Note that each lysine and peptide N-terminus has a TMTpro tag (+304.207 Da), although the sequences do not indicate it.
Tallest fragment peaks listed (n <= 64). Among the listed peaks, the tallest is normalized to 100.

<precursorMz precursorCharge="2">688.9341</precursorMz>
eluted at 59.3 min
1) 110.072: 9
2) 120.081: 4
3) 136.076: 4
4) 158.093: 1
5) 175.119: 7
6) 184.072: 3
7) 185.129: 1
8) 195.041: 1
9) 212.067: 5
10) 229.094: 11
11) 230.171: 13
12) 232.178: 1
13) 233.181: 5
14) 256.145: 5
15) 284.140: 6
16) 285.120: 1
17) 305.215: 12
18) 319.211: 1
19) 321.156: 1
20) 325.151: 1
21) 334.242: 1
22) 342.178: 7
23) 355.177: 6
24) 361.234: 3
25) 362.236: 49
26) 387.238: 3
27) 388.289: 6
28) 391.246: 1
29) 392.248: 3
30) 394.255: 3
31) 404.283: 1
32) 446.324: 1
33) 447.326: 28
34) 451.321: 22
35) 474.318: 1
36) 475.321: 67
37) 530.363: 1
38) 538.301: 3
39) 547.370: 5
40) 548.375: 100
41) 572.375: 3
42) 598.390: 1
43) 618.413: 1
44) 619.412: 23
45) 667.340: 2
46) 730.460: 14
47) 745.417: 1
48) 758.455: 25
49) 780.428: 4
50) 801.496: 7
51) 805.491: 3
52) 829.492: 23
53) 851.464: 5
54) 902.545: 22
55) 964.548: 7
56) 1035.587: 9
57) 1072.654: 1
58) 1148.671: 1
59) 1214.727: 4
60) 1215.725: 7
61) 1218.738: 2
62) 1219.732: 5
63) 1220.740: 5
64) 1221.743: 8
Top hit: GLPWAPK
ID confidence: 0.99
Runners-up: none found
Modified residues: only the fixed ones | Calculated monoisotopic mass: 1375.8473 Da | Backbone bonds with an ion: 6 of 6 | Residues the ladder does not order: none
Fragment assignments: internal-PW-CO 256.145, internal-PW 284.140, intact tag 305.215, a1 334.242, internal-PWA 355.177, b1 362.236, a2 447.326, y1 451.321, b2 475.321, y2-H2O 530.363, y2 548.375, b3 572.375, y3 619.412, a4 730.460, b4 758.455, a5 801.496, y4 805.491, b5 829.492, y5 902.545

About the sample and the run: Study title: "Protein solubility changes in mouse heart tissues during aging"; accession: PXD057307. The sample under study is from Mus musculus. Peptides were produced with trypsin as the protease. Spectra were recorded on Q Exactive HF using HCD fragmentation.